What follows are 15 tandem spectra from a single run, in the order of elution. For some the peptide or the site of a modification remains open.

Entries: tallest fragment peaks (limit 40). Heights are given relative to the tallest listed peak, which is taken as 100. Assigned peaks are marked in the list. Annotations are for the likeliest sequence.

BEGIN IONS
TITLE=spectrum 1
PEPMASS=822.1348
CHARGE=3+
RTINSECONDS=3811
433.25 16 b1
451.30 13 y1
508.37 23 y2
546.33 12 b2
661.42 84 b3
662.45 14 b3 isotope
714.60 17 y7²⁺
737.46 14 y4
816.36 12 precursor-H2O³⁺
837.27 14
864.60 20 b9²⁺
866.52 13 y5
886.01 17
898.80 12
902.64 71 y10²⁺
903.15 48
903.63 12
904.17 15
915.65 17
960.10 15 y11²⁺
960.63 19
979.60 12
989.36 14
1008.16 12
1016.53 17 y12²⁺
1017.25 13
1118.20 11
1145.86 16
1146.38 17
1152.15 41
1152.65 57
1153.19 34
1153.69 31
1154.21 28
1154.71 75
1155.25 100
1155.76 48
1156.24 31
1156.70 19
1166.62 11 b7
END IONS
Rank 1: [TMTpro]-QIN[Deamidated]NYVEK[TMTpro]ETQGK[TMTpro]
ID confidence: fairly high, 95%
Modified residues: a TMTpro tag on the N-terminus, deamidation on N3, a TMTpro tag on K8 and a TMTpro tag on K13; Bonds covered: 9 of 12

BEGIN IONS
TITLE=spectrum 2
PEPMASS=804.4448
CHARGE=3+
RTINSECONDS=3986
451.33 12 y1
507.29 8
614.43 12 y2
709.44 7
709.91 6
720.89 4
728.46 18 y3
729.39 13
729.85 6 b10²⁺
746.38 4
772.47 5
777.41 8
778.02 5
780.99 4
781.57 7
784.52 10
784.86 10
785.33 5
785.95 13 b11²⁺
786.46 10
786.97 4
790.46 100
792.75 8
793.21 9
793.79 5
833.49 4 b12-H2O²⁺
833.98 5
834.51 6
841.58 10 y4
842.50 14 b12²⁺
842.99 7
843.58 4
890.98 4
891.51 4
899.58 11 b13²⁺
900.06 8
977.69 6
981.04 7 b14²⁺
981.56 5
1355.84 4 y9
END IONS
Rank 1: [TMTpro]-SEQ[Deamidated]HLRGSQELLNYK[TMTpro]
ID confidence: very low, 30%
Alternatives: [TMTpro]-SEQHLR[Deamidated]GSQELLNYK[TMTpro] (very low, 25%); [TMTpro]-SEQHLRGSQ[Deamidated]ELLNYK[TMTpro] (very low, 25%); something else (very low, 20%)
These differ only in where the modification sits.

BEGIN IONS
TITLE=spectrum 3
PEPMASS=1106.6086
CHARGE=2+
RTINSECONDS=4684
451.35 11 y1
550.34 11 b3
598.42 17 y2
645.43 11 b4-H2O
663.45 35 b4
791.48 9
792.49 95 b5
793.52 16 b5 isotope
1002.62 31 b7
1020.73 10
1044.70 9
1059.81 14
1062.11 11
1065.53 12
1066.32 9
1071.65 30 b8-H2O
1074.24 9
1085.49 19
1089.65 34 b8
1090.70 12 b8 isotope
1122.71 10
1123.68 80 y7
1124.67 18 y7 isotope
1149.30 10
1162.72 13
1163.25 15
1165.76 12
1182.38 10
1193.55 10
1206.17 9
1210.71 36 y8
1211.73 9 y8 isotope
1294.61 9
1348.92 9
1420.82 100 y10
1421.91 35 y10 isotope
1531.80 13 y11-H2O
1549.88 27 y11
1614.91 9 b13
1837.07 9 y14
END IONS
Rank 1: [TMTpro]-ASSIEPLSPGNQEFK[TMTpro]
ID confidence: high, 99%
Modified residues: a TMTpro tag on the N-terminus and a TMTpro tag on K15; Bonds covered: 8 of 14

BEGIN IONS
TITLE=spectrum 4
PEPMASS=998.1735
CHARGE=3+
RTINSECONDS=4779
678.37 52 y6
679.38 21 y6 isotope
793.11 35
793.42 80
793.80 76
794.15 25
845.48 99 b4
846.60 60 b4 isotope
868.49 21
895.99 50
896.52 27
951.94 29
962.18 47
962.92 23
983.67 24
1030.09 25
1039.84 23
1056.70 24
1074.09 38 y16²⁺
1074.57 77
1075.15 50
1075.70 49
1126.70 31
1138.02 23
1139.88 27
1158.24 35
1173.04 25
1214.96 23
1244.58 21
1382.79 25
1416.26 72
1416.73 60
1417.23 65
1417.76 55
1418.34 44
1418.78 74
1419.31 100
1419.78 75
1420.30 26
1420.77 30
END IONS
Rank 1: [TMTpro]-TFYEPGEEITYSC[Carbamidomethyl]K[TMTpro]PGYVSR with an M+1 precursor
ID confidence: very low, 30%
Alternatives: something else (medium, 70%)

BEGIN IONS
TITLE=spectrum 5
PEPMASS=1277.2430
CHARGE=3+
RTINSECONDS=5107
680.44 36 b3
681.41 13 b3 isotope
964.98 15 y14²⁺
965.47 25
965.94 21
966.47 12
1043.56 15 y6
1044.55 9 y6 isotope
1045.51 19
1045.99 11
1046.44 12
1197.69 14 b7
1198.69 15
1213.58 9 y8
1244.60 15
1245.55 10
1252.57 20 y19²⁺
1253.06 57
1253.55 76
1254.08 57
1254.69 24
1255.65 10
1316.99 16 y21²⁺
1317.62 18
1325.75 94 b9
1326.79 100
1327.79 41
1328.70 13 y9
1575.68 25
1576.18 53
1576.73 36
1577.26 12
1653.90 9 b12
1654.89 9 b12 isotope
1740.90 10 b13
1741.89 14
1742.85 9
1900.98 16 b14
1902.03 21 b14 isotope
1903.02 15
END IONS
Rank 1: [TMTpro]-LYVPYEQGAPC[Carbamidomethyl]ASC[Carbamidomethyl]PNNC[Carbamidomethyl]DDGLC[Carbamidomethyl]TNGC[Carbamidomethyl]K[TMTpro] with an M+1 precursor
ID confidence: low, 55%
Alternatives: [TMTpro]-LYVPYEQGAPC[Carbamidomethyl]ASC[Carbamidomethyl]PNN[Deamidated]C[Carbamidomethyl]DDGLC[Carbamidomethyl]TNGC[Carbamidomethyl]K[TMTpro] (very low, 15%); [TMTpro]-LYVPYEQGAPC[Carbamidomethyl]ASC[Carbamidomethyl]PN[Deamidated]NC[Carbamidomethyl]DDGLC[Carbamidomethyl]TNGC[Carbamidomethyl]K[TMTpro] (very low, 15%); something else (very low, 15%)

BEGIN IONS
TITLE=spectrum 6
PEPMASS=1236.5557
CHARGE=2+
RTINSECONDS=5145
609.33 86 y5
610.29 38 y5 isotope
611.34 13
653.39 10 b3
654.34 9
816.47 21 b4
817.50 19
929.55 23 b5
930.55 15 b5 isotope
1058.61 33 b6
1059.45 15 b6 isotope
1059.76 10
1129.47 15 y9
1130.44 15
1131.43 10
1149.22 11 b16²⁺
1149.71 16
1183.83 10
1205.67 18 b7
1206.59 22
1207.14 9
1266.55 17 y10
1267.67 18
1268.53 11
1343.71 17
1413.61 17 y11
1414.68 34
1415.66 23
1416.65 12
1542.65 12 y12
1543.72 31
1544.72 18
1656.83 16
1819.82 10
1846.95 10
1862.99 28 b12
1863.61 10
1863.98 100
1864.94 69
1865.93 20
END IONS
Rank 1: [TMTpro]-SFNYIEFHC[Carbamidomethyl]NMDGYVDR with an M+1 precursor
ID confidence: very low, 30%
Alternatives: [TMTpro]-SFN[Deamidated]YIEFHC[Carbamidomethyl]NMDGYVDR (very low, 10%); something else (low, 60%)

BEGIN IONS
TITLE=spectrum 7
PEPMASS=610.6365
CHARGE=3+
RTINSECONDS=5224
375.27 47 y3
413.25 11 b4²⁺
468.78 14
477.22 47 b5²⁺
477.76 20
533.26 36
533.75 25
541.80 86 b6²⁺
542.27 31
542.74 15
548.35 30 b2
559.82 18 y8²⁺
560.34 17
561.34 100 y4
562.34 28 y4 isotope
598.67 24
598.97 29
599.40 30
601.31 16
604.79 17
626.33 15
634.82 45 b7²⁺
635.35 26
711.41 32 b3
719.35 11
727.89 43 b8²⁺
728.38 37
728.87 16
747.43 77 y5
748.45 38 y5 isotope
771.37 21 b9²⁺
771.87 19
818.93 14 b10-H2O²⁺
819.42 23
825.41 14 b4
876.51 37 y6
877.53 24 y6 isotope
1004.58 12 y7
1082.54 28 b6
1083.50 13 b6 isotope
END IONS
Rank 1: [TMTpro]-ENYNQEWWSLR with an M+1 precursor
ID confidence: high, 99%
Modified residues: a TMTpro tag on the N-terminus; Bonds covered: 8 of 10

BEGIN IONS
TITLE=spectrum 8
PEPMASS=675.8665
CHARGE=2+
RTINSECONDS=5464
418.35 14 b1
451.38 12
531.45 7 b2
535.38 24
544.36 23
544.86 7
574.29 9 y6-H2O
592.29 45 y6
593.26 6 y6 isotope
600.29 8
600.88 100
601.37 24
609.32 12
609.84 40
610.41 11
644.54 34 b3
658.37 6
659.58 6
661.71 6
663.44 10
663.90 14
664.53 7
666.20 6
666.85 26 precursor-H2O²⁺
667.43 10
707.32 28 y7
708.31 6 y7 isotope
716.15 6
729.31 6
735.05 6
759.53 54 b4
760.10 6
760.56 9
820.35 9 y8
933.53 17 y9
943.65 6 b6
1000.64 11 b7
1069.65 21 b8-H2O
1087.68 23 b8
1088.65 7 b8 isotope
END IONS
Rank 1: [TMTpro]-IILDPSGSMN
ID confidence: high, 99%
Modified residues: a TMTpro tag on the N-terminus; Bonds covered: 7 of 9

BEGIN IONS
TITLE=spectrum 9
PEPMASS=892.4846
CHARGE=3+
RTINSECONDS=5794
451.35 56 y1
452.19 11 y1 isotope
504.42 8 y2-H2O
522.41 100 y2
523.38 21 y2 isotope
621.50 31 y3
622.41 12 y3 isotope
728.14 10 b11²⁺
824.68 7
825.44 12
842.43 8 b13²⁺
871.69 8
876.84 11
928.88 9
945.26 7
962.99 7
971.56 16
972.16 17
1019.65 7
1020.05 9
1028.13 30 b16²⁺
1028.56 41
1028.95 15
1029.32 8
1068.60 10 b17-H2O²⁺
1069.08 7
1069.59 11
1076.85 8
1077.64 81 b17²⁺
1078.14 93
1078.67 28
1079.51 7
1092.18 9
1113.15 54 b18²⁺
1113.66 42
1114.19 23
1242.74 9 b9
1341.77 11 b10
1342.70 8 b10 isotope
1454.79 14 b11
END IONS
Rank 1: [TMTpro]-TQGGSQTN[Deamidated]YVLQTEELVAK[TMTpro]
ID confidence: low, 50%
Alternatives: [TMTpro]-TQ[Deamidated]GGSQTNYVLQTEELVAK[TMTpro] (very low, 20%); [TMTpro]-TQGGSQ[Deamidated]TNYVLQTEELVAK[TMTpro] (very low, 15%); something else (very low, 15%)
These differ only in where the modification sits.

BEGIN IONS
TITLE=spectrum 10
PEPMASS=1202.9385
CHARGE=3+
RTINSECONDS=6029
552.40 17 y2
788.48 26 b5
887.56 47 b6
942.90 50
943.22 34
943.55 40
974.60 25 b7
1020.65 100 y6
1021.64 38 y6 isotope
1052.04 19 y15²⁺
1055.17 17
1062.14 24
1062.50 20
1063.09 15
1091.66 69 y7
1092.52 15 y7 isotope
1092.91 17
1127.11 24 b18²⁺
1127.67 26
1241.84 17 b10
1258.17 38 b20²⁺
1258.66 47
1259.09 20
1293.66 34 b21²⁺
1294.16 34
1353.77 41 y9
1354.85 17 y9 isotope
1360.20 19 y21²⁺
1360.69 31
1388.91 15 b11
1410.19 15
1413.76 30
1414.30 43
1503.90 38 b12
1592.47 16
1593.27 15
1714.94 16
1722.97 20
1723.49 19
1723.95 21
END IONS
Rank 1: [TMTpro]-NGVNVVSGPIFDYNYDGHFDAPEEITK[TMTpro] with an M+1 precursor
ID confidence: medium, 80%
Alternatives: [TMTpro]-NGVNVVSGPIFDYN[Deamidated]YDGHFDAPEEITK[TMTpro] (very low, 5%); something else (very low, 15%)
Either deamidation, or the instrument picked a heavier isotope.

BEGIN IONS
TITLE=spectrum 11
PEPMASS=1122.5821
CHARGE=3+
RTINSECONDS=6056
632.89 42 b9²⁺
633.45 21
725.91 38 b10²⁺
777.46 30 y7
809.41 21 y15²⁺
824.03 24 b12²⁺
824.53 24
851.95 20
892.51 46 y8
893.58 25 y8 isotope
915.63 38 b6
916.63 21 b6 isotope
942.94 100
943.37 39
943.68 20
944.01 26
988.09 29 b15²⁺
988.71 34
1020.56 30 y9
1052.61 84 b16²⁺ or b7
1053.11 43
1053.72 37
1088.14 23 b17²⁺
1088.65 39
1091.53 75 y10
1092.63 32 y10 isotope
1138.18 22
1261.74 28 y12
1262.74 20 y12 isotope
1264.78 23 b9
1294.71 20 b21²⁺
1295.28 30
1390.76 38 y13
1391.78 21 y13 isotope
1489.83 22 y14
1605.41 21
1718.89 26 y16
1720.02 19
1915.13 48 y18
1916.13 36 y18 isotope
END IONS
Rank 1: [TMTpro]-ALVQAQHPDWPVTQVEAVAQDQFQGAAR with an M+1 precursor
ID confidence: low, 50%
Alternatives: [TMTpro]-ALVQAQHPDWPVTQ[Deamidated]VEAVAQDQFQGAAR (very low, 30%); something else (very low, 20%)
Either deamidation, or the instrument picked a heavier isotope.

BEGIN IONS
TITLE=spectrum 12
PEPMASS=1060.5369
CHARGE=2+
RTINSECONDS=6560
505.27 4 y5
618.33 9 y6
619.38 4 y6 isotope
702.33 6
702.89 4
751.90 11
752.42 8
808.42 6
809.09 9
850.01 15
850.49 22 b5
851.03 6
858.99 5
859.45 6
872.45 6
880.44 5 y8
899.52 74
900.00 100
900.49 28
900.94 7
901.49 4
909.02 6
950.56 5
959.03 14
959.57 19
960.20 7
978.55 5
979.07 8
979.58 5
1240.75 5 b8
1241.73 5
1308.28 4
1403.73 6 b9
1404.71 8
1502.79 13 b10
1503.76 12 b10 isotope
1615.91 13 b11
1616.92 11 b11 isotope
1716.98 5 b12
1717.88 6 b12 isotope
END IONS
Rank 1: [TMTpro]-QSC[Carbamidomethyl]AVENFYVLTVTGQ
ID confidence: fairly high, 90%
Modified residues: a TMTpro tag on the N-terminus and carbamidomethylation on C3; Bonds covered: 6 of 15

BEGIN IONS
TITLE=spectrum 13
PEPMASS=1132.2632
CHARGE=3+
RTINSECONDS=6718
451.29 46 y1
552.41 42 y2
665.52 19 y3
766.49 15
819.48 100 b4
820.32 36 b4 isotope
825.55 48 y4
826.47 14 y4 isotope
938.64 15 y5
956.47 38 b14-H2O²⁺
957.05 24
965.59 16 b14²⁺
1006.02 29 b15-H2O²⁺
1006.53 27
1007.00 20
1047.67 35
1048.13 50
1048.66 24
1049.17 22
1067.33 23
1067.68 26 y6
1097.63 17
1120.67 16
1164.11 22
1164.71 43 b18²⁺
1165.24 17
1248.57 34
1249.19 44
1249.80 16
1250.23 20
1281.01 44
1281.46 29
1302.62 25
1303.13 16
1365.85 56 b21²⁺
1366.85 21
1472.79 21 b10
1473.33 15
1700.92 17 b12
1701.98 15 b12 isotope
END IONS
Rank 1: [TMTpro]-IQC[Carbamidomethyl]LPPSQDEEVQTVGQ[Deamidated]IELC[Carbamidomethyl]LTK[TMTpro]
ID confidence: very low, 35%
Alternatives: [TMTpro]-IQC[Carbamidomethyl]LPPSQ[Deamidated]DEEVQTVGQIELC[Carbamidomethyl]LTK[TMTpro] (very low, 15%); [TMTpro]-IQC[Carbamidomethyl]LPPSQDEEVQTVGQIELC[Carbamidomethyl]LTK[TMTpro] with an M+1 precursor (very low, 15%); [TMTpro]-IQC[Carbamidomethyl]LPPSQDEEVQ[Deamidated]TVGQIELC[Carbamidomethyl]LTK[TMTpro] (very low, 10%); something else (very low, 25%)

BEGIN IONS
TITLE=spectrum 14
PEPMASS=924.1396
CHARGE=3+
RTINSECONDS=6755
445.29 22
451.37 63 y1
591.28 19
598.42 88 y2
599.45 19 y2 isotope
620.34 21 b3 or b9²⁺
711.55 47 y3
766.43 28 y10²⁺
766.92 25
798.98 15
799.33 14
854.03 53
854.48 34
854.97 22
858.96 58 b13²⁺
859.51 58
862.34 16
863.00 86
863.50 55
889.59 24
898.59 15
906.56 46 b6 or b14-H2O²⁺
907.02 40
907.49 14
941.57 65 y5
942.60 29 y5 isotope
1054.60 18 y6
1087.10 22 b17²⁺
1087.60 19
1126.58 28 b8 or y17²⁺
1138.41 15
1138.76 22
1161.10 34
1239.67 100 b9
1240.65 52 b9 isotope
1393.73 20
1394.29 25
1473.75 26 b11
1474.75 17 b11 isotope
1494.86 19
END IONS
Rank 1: [TMTpro]-VDTDGNGYISFNELN[Deamidated]DLFK[TMTpro]
ID confidence: fairly high, 95%
Modified residues: a TMTpro tag on the N-terminus, deamidation on N15 and a TMTpro tag on K19; Bonds covered: 7 of 18

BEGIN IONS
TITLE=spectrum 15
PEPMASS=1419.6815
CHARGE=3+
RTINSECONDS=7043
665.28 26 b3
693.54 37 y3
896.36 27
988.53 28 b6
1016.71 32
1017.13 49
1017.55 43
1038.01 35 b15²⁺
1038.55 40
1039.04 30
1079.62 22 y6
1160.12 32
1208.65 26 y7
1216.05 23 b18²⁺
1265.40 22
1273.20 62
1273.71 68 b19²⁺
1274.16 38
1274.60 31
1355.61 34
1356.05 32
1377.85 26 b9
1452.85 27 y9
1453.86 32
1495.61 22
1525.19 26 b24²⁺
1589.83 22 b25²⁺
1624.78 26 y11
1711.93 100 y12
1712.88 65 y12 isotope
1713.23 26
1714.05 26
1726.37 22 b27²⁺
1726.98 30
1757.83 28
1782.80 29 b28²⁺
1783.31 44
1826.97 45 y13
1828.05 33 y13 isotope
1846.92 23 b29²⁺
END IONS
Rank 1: [TMTpro]-AC[Carbamidomethyl]EPIIQNFC[Carbamidomethyl]HDVADN[Deamidated]QIDSGDLMEC[Carbamidomethyl]LIQNK[TMTpro]
ID confidence: low, 40%
Alternatives: [TMTpro]-AC[Carbamidomethyl]EPIIQN[Deamidated]FC[Carbamidomethyl]HDVADNQIDSGDLMEC[Carbamidomethyl]LIQNK[TMTpro] (very low, 15%); [TMTpro]-AC[Carbamidomethyl]EPIIQNFC[Carbamidomethyl]HDVADNQ[Deamidated]IDSGDLMEC[Carbamidomethyl]LIQNK[TMTpro] (very low, 15%); [TMTpro]-AC[Carbamidomethyl]EPIIQ[Deamidated]NFC[Carbamidomethyl]HDVADNQIDSGDLMEC[Carbamidomethyl]LIQNK[TMTpro] (very low, 10%); something else (very low, 20%)
These differ only in where the modification sits.

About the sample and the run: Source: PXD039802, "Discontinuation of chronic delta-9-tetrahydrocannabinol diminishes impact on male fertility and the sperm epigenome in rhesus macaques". The material is from Macaca mulatta. The sample: run type: fraction series; material: seminal fluid; mixed conditions: pre-THC, moderate THC, heavy THC and post-discontinuation samples plus pooled reference. The protease here was trypsin. Instrument: Orbitrap Fusion. Low-resolution MS/MS; allow 0.5 m/z on fragment masses.